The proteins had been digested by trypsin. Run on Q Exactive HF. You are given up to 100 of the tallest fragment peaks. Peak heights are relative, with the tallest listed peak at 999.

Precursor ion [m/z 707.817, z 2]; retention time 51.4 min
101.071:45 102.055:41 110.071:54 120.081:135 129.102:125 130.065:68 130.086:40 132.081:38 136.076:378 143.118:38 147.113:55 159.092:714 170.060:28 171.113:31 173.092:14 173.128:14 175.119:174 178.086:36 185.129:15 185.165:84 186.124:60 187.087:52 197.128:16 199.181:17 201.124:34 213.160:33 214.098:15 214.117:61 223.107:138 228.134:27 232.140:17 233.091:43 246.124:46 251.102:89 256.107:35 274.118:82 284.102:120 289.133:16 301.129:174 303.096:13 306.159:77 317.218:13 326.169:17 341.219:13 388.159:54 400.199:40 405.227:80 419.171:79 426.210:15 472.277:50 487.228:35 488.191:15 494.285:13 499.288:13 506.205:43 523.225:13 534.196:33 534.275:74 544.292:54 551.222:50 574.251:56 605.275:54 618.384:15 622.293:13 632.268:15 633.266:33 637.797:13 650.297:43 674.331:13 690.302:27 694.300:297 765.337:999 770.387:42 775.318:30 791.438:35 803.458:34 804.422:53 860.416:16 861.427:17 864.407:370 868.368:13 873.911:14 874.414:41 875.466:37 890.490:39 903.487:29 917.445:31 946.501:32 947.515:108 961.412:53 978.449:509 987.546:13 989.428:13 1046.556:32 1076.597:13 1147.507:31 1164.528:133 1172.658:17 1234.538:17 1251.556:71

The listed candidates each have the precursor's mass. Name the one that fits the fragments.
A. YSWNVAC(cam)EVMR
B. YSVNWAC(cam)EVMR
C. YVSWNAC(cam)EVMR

Answer: A
Count the b and y ions that match: 13 for A, 10 for B and 8 for C.

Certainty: 0.99
Matched peaks: imm E = 102.06 | imm Y = 136.08 | VA-28 internal = 143.12 | imm W = 159.09 | VA internal = 171.11 | y1 = 175.12 | NV-28 internal = 186.12 | NV internal = 214.12 | a2 = 223.11 | b2-18 = 233.09 | SW-28 internal = 246.12 | b2 = 251.10 | SW-18 internal = 256.11 | SW internal = 274.12 | y2-17 = 289.13 | WN internal = 301.13 | y2 = 306.16 | SWN internal = 388.16 | WNV internal = 400.20 | y3 = 405.23 | b3-18 = 419.17 | SWNV internal = 487.23 | a4 = 523.23 | b4-17 = 534.20 | y4 = 534.28 | b4 = 551.22 | y9-17^2 = 574.25 | a5 = 622.29 | b5-17 = 633.27 | b5 = 650.30 | y5 = 694.30 | y6 = 765.34 | y7 = 864.41 | y8 = 978.45 | y9-17 = 1147.51 | y9 = 1164.53 | y10-17 = 1234.54 | y10 = 1251.56
Likely interfering peptide: LVQIEHALTAVGSGQTSLGIK (3+), giving y1 = 147.11 | b2 = 213.16 | y3 = 317.22 | b3 = 341.22 | y6 = 618.38 | b7 = 791.44 | y8 = 803.46 | y9 = 890.49 | y10 = 947.52